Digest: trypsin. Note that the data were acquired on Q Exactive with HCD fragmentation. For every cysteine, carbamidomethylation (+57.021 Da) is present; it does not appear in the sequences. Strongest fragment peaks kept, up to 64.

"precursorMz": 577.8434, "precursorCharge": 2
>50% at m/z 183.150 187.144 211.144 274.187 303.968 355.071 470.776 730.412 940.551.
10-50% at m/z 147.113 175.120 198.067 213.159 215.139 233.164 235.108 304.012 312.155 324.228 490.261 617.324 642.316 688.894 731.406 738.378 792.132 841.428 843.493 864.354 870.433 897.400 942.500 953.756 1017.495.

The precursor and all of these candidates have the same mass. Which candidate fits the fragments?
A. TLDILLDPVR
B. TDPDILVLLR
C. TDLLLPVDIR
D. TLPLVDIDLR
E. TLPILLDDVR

Candidate E. b and y ions matched: 5 for A, 1 for B, 1 for C, 6 for D and 8 for E.

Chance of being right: 99%
Identified fragments:
| m/z | ion |
|---|---|
| 730.412 | y(6) |
| 940.551 | y(8) |
| 187.144 | a(2) |
| 183.150 | internal LP-28 |
| 274.187 | y(2) |
| 470.776 | y(8)(2+) |
| 211.144 | internal LP |
| 617.324 | y(5) |
| 843.493 | y(7) |
| 324.228 | internal LPI |
| 215.139 | b(2) |
| 175.120 | y(1) |